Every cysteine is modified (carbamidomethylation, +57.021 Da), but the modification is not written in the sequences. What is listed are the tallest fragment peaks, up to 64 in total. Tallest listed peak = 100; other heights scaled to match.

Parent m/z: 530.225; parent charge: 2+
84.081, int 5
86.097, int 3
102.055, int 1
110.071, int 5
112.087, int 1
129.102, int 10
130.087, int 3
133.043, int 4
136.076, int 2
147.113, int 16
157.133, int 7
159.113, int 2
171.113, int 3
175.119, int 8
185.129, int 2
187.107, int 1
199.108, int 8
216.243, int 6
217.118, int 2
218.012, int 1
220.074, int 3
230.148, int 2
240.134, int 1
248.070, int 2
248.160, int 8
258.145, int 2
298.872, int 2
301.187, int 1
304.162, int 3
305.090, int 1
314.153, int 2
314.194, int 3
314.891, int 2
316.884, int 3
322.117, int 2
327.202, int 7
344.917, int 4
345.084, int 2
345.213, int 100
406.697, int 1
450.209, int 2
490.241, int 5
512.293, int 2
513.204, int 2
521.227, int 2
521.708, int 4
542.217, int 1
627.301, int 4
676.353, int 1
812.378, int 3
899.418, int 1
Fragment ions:
| m/z | ion |
|---|---|
| 175.12 | y1+ +R |
| 304.16 | y2+ +E |
| 490.24 | y3+ +W |
| 627.30 | y4+ +H |
| 314.15 | y4++ |
| 812.38 | y6+ +GQ |
| 406.70 | y6++ |
| 899.42 | y7+ +S |
| 450.21 | y7++ |
| 248.07 | b2+ +CS |
| 305.09 | b3+ +G |
| 133.04 | a1+ |
| 220.07 | a2+ |
| 521.23 | prec-H2O++ |
| 521.71 | prec-NH3++ |
| 102.06 | immonium E |
| 110.07 | immonium H |
| 112.09 | immonium R-NH3 |
Candidate: CSGQHWER 99%
Theoretical neutral mass: 1058.4352 Da
Matched intensity: 20%
Cleavages seen: 7 of 7
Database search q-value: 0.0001
Source protein: Stromal cell-derived factor 2-like protein 1 (Sdf2l1, Q9ESP1)
Location: 149-156
Neutral mass: 1058.435 Da
Stretches of unproven order: none

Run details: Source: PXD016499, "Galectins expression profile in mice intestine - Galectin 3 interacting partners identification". Species: Mus musculus. Conditions of this sample: strain: C57BL/6; material: jejunum enterocytes. The proteins had been digested by trypsin. Dissociation method: HCD.